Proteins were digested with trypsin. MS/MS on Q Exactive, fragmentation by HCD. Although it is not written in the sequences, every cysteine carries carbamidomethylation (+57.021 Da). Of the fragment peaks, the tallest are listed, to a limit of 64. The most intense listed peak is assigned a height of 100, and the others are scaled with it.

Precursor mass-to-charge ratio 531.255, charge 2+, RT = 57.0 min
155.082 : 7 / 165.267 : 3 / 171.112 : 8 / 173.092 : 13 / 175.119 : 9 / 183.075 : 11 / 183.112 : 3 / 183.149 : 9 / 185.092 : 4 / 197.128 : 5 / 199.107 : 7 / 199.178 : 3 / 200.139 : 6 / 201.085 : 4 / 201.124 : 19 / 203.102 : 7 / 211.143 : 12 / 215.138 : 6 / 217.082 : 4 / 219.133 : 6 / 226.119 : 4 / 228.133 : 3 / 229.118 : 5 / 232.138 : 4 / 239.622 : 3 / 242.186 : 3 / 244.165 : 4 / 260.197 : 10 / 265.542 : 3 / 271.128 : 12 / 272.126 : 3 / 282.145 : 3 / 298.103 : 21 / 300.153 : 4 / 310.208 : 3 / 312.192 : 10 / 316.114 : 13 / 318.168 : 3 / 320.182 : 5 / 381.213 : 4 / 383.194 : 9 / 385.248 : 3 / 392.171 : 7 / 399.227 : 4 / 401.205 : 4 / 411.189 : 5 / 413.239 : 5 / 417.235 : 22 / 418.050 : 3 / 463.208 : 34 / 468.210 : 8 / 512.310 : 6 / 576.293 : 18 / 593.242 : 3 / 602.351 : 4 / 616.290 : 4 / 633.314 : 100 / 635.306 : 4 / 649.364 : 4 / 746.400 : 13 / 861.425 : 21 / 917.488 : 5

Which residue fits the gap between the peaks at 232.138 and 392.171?
For a gap of 160.033, the match is cysteine (C) with carbamidomethylation, with residue mass 160.031.

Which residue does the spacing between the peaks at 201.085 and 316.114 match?
Spacing 115.029 -> aspartate (D), residue mass 115.027.

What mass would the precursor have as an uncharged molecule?
1060.495 Da, where the mass equals 2 times (m/z − 1.00728).

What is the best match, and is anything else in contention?
EADIGLACGR (confidence 0.99)

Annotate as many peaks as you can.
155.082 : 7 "none" / 165.267 : 3 "none" / 171.112 : 8 "int IG" / 173.092 : 13 "a2" / 175.119 : 9 "y1" / 183.075 : 11 "b2-H2O" / 183.112 : 3 "none" / 183.149 : 9 "none" / 185.092 : 4 "none" / 197.128 : 5 "none" / 199.107 : 7 "none" / 199.178 : 3 "none" / 200.139 : 6 "none" / 201.085 : 4 "b2" / 201.124 : 19 "int DI-CO" / 203.102 : 7 "none" / 211.143 : 12 "none" / 215.138 : 6 "none" / 217.082 : 4 "none" / 219.133 : 6 "none" / 226.119 : 4 "none" / 228.133 : 3 "none" / 229.118 : 5 "int DI" / 232.138 : 4 "y2" / 239.622 : 3 "none" / 242.186 : 3 "none" / 244.165 : 4 "none" / 260.197 : 10 "none" / 265.542 : 3 "none" / 271.128 : 12 "none" / 272.126 : 3 "none" / 282.145 : 3 "none" / 298.103 : 21 "b3-H2O" / 300.153 : 4 "int ADI" / 310.208 : 3 "none" / 312.192 : 10 "none" / 316.114 : 13 "b3" / 318.168 : 3 "none" / 320.182 : 5 "none" / 381.213 : 4 "none" / 383.194 : 9 "none" / 385.248 : 3 "none" / 392.171 : 7 "y3" / 399.227 : 4 "none" / 401.205 : 4 "none" / 411.189 : 5 "b4-H2O" / 413.239 : 5 "none" / 417.235 : 22 "none" / 418.050 : 3 "none" / 463.208 : 34 "y4" / 468.210 : 8 "b5-H2O" / 512.310 : 6 "none" / 576.293 : 18 "y5" / 593.242 : 3 "none" / 602.351 : 4 "none" / 616.290 : 4 "y6-NH3" / 633.314 : 100 "y6" / 635.306 : 4 "none" / 649.364 : 4 "none" / 746.400 : 13 "y7" / 861.425 : 21 "y8" / 917.488 : 5 "none"

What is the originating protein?
4-hydroxy-3-methylbut-2-en-1-yl diphosphate synthase (flavodoxin) (ispG, O67496), residues 310 to 319.

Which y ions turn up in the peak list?
y1, y2, y3, y4, y5, y6, y7 and y8.